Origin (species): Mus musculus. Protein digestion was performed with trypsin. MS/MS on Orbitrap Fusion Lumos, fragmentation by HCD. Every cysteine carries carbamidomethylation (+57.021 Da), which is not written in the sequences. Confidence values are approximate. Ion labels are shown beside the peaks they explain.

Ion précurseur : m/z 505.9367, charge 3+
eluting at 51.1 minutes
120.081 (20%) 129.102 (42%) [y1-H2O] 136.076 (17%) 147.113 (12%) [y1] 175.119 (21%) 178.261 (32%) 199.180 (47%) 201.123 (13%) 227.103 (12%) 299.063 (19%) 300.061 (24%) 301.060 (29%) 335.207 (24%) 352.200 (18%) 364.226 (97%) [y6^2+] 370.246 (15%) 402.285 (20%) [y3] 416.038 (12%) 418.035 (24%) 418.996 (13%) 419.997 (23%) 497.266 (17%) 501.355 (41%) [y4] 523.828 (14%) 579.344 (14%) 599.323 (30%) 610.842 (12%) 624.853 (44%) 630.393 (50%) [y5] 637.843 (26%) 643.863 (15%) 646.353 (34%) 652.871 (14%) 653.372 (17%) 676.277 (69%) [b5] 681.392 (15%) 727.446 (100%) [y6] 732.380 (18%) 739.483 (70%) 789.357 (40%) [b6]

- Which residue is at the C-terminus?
  K = lysine.

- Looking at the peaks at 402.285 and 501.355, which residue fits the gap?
  With a residue mass of 99.068, valine (V) matches the gap of 99.070.

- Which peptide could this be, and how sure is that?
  {"KMWDDLPEVVRK": "99%"}